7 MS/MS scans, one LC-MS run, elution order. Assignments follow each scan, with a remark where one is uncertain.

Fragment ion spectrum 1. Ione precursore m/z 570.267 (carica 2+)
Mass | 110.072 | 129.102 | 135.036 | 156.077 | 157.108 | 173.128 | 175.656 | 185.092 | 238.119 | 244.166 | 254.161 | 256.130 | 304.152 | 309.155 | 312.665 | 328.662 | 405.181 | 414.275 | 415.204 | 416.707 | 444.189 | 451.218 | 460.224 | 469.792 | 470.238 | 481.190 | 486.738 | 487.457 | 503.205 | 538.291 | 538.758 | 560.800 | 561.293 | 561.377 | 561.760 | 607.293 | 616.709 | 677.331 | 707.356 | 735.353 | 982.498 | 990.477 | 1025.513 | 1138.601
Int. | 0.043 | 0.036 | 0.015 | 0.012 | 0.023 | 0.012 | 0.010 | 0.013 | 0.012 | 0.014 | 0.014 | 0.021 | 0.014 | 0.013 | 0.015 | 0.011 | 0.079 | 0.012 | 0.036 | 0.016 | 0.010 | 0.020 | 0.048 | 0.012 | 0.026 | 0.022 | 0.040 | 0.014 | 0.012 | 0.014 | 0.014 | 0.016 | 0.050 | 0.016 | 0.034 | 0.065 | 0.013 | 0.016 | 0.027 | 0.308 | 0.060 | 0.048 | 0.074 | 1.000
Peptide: RSPEHQPSAM
Confidence: 99%
Bonds covered: 6 of 9
Protein match: Citron Rho-interacting kinase (CIT, O14578)
Protein positions: 1321-1330
Species: Homo sapiens
Ions assigned: [(405.18, "y4"), (470.24, "b4"), (607.29, "b5"), (304.15, "b5 2+"), (735.35, "b6"), (416.71, "b7 2+"), (460.22, "b8 2+"), (990.48, "b9"), (451.22, "b8-H2O 2+"), (486.74, "b9-H2O 2+"), (707.36, "a6"), (561.76, "p-NH3 2+"), (238.12, "int. PSA-H2O"), (256.13, "int. PSA"), (110.07, "imm(H)")]

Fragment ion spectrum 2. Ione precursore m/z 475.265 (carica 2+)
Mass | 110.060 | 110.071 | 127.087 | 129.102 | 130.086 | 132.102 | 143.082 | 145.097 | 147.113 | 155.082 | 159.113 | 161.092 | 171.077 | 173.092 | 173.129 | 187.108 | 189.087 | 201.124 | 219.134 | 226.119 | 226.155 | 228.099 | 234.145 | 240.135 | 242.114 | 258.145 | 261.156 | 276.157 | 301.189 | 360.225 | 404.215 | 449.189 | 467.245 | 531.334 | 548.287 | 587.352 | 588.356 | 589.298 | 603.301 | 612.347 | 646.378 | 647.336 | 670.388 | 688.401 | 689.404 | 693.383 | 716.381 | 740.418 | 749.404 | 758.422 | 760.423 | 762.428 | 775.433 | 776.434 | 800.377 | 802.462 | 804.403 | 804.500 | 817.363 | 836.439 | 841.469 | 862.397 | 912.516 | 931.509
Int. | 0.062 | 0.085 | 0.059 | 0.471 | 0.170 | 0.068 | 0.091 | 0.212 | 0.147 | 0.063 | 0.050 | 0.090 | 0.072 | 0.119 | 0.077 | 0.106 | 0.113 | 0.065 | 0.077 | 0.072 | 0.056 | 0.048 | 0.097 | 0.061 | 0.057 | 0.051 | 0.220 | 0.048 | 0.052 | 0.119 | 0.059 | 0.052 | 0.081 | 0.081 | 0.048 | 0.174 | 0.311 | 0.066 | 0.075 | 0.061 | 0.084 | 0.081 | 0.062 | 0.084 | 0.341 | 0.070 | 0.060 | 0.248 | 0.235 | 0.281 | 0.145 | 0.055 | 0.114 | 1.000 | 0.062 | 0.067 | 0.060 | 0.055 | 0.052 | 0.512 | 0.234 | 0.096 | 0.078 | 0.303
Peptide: ISHQHLSK
Confidence: 99%
Bonds covered: 6 of 7
Protein match: Hepatocyte nuclear factor 4-gamma (HNF4G, Q14541)
Protein positions: 397-404
Species: Homo sapiens
Ions assigned: [(147.11, "y1"), (234.15, "y2"), (612.35, "y5"), (749.40, "y6"), (836.44, "y7"), (201.12, "b2"), (603.30, "b5"), (716.38, "b6"), (129.10, "y1-H2O"), (130.09, "y1-NH3"), (173.13, "a2"), (110.07, "imm(H)")]
Probable second peptide in the scan: ATSTGGIVNK (2+, m/z 474.26): b2 173.09, y2 261.16, y3 360.23, y6 587.35, y7 688.40, y8 775.43

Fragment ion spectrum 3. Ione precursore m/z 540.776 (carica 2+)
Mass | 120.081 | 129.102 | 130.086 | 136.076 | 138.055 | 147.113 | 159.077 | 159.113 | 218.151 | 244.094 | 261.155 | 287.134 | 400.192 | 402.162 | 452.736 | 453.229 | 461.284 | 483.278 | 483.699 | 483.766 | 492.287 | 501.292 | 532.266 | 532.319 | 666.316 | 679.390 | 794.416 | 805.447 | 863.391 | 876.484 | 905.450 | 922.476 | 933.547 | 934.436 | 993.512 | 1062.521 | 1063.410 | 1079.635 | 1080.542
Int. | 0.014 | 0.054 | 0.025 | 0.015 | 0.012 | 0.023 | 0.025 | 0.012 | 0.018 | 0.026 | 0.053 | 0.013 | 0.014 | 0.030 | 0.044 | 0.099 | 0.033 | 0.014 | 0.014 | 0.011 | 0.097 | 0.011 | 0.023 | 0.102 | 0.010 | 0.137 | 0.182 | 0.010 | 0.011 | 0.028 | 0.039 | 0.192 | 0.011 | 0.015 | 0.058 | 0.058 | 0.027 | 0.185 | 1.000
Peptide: SAQDFASRAK
Confidence: 99%
Bonds covered: 8 of 9
Protein match: Vacuole membrane protein 1 (VMP1, Q96GC9)
Protein positions: 236-245
Species: Homo sapiens
Ions assigned: [(147.11, "y1"), (218.15, "y2"), (461.28, "y4"), (532.32, "y5"), (679.39, "y6"), (794.42, "y7"), (922.48, "y8"), (993.51, "y9"), (159.08, "b2"), (287.13, "b3"), (402.16, "b4"), (934.44, "b9"), (129.10, "y1-H2O"), (130.09, "y1-NH3"), (905.45, "y8-NH3"), (452.74, "y8-H2O 2+"), (453.23, "y8-NH3 2+"), (532.27, "p-NH3 2+"), (1080.54, "p"), (120.08, "imm(F)")]

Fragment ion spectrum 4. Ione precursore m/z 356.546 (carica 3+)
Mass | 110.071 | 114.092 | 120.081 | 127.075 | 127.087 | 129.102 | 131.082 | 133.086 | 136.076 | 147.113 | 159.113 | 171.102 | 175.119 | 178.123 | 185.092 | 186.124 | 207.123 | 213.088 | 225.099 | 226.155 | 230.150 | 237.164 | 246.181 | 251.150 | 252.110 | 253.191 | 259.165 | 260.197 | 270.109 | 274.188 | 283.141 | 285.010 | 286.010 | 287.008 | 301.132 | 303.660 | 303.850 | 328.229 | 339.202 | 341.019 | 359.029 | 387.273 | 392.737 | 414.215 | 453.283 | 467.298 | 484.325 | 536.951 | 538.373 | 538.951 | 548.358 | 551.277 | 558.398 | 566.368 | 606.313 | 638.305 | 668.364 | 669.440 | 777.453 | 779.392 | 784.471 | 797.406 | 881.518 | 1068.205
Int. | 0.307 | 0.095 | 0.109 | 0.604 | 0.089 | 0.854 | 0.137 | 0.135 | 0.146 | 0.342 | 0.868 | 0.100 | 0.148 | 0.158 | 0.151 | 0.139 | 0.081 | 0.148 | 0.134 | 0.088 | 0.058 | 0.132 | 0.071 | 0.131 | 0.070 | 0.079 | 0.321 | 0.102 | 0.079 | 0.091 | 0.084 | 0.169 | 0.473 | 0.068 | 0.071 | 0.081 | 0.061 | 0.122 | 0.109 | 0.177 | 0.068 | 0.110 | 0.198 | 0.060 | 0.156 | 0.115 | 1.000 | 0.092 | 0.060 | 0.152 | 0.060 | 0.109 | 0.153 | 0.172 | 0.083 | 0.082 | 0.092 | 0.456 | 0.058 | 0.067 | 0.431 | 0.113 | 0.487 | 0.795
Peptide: SVPDGKPLVR
Confidence: 99%
Bonds covered: 7 of 9
Protein match: Alpha-N-acetyl-neuraminyl-2,3-beta-galactosyl-1,3-N-acetyl-galactosaminide alpha-2,6-sialyltransferase (ST6GALNAC4, Q9H4F1)
Protein positions: 61-70
Species: Homo sapiens
Ions assigned: [(175.12, "y1"), (274.19, "y2"), (387.27, "y3"), (484.33, "y4"), (669.44, "y6"), (784.47, "y7"), (392.74, "y7 2+"), (881.52, "y8"), (467.30, "y4-NH3"), (159.11, "a2"), (270.11, "int. PDG")]

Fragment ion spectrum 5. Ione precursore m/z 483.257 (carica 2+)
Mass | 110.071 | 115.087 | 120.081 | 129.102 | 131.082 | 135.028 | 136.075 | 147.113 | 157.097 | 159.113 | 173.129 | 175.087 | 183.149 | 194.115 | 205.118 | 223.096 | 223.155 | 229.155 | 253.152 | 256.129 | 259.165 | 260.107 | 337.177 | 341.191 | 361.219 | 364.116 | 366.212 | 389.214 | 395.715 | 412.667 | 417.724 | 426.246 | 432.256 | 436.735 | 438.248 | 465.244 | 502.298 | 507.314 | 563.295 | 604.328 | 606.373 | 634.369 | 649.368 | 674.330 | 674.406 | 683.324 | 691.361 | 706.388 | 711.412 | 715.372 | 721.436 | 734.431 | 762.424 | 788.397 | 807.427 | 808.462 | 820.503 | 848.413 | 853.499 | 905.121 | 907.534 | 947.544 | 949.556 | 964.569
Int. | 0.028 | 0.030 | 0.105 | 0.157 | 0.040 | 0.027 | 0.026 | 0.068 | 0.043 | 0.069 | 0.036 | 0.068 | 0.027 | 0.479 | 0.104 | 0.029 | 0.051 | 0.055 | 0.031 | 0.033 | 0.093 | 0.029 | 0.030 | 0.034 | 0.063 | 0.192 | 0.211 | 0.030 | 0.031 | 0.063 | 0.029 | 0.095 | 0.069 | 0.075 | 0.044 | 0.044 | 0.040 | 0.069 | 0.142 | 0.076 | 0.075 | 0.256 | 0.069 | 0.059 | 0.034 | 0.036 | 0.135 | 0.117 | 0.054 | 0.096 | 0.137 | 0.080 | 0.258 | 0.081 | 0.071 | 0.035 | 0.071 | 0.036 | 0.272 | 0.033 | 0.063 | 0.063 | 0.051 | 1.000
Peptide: GTTGFINQK
Confidence: 90%
Bonds covered: 5 of 8
Protein match: Cytosolic beta-glucosidase (GBA3, Q9H227)
Protein positions: 87-95
Species: Homo sapiens
Ions assigned: [(147.11, "y1"), (389.21, "y3"), (502.30, "y4"), (649.37, "y5"), (706.39, "y6"), (129.10, "y1-H2O"), (131.08, "a2"), (120.08, "imm(F)")]

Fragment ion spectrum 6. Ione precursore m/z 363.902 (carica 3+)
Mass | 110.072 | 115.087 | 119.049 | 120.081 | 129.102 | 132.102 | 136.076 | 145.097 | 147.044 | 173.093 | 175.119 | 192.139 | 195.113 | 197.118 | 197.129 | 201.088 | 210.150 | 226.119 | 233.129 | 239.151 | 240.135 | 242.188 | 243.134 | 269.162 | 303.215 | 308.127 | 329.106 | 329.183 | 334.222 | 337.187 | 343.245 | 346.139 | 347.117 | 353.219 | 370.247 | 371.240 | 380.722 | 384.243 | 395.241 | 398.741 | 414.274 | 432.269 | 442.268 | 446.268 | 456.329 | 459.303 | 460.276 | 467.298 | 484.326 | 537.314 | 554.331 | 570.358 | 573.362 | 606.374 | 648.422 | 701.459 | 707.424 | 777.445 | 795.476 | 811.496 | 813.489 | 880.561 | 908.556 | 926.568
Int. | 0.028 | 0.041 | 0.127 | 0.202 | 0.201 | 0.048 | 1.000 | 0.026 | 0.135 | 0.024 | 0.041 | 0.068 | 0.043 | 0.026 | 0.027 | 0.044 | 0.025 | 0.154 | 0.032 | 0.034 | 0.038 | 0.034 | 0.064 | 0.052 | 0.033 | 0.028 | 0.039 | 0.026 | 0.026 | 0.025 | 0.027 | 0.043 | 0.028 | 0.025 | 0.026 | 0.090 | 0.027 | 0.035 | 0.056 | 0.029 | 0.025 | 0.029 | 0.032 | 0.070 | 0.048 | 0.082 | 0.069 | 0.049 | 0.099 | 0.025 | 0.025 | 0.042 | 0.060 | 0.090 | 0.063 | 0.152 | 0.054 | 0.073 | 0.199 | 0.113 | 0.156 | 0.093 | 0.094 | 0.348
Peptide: ITRIFGVKR
Confidence: 80%
Lower-ranked matches: RTILFGVKR - 10%
Ions assigned for the leading candidate: [(175.12, "y1"), (303.22, "y2"), (459.30, "y4"), (606.37, "y5"), (371.24, "b3"), (484.33, "b4"), (197.13, "b2-H2O"), (467.30, "b4-NH3"), (343.25, "a3"), (456.33, "a4"), (120.08, "imm(F)")]

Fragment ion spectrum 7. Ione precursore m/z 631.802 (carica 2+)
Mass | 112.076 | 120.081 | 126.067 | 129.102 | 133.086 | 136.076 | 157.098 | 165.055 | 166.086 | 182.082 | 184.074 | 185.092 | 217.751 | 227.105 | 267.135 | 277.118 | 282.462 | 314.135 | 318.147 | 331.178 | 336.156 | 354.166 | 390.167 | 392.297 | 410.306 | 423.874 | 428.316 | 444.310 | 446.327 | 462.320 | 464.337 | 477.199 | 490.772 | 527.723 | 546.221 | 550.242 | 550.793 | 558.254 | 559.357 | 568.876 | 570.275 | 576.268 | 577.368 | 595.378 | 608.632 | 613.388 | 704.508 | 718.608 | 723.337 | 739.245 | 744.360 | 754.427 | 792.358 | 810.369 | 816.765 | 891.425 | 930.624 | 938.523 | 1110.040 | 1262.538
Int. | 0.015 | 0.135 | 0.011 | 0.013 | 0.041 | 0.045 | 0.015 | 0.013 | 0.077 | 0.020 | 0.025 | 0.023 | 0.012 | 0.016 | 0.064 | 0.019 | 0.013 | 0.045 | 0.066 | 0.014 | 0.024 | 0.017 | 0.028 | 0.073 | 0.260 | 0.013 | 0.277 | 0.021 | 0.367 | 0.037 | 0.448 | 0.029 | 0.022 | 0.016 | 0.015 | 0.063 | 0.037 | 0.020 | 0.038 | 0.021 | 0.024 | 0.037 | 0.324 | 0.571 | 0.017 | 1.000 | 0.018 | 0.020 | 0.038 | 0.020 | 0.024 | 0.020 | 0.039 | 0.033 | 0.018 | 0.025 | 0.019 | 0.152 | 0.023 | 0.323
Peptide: SPEYVFSVSTF
Confidence: 90%
Bonds covered: 9 of 10
Protein match: Collagen alpha-3(VI) chain (COL6A3, P12111)
Protein positions: 1384-1394
Species: Homo sapiens
Ions assigned: [(166.09, "y1"), (267.14, "y2"), (354.17, "y3"), (185.09, "b2"), (314.14, "b3"), (477.20, "b4"), (576.27, "b5"), (723.34, "b6"), (810.37, "b7"), (336.16, "y3-H2O"), (558.25, "b5-H2O"), (792.36, "b7-H2O"), (891.43, "b8-H2O"), (157.10, "a2"), (120.08, "imm(F)"), (136.08, "imm(Y)")]

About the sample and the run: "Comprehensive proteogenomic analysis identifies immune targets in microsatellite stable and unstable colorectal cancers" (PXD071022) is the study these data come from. The sample originates from Homo sapiens. Recorded for this sample: material: primary tumor tissue (colon); clinical group: colorectal adenocarcinoma; extract: HLA class I peptides (W6/32 immunoprecipitation). The peptides under study were measured in the absence of a protease digestion step. These spectra were measured on Orbitrap Ascend.